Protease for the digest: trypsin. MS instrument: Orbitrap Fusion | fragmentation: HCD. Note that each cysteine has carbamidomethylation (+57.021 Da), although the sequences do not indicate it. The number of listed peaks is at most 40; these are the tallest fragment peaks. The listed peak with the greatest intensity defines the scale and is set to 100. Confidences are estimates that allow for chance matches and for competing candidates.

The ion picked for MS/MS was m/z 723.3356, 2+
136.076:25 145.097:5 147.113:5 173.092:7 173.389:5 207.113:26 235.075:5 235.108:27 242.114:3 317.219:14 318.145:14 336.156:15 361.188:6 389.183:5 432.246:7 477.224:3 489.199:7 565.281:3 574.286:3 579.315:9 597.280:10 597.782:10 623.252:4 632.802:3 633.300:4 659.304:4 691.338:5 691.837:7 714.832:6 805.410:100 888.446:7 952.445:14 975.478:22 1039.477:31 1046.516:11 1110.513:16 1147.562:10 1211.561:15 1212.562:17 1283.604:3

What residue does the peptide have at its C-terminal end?
Lysine (K)

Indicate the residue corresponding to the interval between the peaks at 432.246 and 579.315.
Gap: 147.069 | Match: phenylalanine (F) | Residue mass: 147.068

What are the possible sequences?
YATASM[Oxidation]PEFDGLK
P(correct): 0.99

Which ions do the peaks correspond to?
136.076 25 imm. Y
145.097 5 internal-AT-CO
147.113 5 y1
173.092 7 internal-AT
173.389 5 unassigned
207.113 26 a2
235.075 5 internal-SM[Oxidation]
235.108 27 b2
242.114 3 unassigned
317.219 14 y3
318.145 14 b3-H2O
336.156 15 b3
361.188 6 unassigned
389.183 5 b4-H2O
432.246 7 y4
477.224 3 unassigned
489.199 7 internal-PEFD
565.281 3 unassigned
574.286 3 unassigned
579.315 9 y5
597.280 10 y11-H2O(2+)
597.782 10 y11-H2O(2+)+i
623.252 4 b6-H2O
632.802 3 y12-H2O(2+)
633.300 4 y12-H2O(2+)+i
659.304 4 internal-PEFDGL
691.338 5 parent-CH4SO(2+)
691.837 7 parent-CH4SO(2+)+i
714.832 6 unassigned
805.410 100 y7
888.446 7 y8-CH4SO
952.445 14 y8
975.478 22 y9-CH4SO
1039.477 31 y9
1046.516 11 y10-CH4SO
1110.513 16 y10
1147.562 10 y11-CH4SO
1211.561 15 y11
1212.562 17 y11+i
1283.604 3 unassigned

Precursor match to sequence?
Error +1.5 ppm vs. calculated m/z 723.3345.

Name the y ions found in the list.
y1, y3, y4, y5, y7, y8, y9, y10 and y11.